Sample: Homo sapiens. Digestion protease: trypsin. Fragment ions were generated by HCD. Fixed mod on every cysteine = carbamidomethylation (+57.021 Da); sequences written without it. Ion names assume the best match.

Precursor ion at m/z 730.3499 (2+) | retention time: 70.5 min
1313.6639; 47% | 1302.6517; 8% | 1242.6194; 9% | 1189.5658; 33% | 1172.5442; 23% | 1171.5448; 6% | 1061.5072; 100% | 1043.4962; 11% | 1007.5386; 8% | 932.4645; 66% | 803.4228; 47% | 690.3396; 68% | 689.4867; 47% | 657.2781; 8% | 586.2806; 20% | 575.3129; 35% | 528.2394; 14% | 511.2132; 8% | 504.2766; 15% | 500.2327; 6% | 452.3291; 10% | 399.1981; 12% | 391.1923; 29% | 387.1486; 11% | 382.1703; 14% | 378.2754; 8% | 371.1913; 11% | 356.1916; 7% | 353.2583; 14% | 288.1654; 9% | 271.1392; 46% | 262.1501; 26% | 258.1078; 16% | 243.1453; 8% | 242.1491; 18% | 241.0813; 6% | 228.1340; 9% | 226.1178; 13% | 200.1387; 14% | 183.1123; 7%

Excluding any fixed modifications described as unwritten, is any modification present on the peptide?
Yes. Present: carbamylation on the N-terminus.

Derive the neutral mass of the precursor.
1458.685 Da [(m/z − 1.00728) × 2].

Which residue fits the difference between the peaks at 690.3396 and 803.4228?
The interval measures 113.0832 and matches leucine or isoleucine (L/I), residue mass 113.0841.

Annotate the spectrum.
262.15 y2, 391.19 y3, 504.28 y4, 575.31 y5, 690.34 y6, 803.42 y7, 932.46 y8, 1061.51 y9, 1189.57 y10, 1302.65 y11, 271.14 b2, 399.20 b3, 528.24 b4, 657.28 b5, 1043.50 y9-H2O, 1171.54 y10-H2O, 1172.54 y10-NH3, 586.28 y10-H2O²⁺, 382.17 b3-NH3, 511.21 b4-NH3, 243.15 a2, 242.15 internal LQ, 258.11 internal QE, 371.19 internal LQE, 387.15 internal QEE, 500.23 internal LQEE

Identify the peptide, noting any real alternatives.
[+43.0058]-NLQEEIDALESR [99%]

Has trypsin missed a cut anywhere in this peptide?
Zero missed sites.

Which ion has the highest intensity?
You are looking at y9 at m/z 1061.5072, which corresponds to the last 9 residues (EEIDALESR), charge 1+.

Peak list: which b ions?
b2, b3, b4 and b5.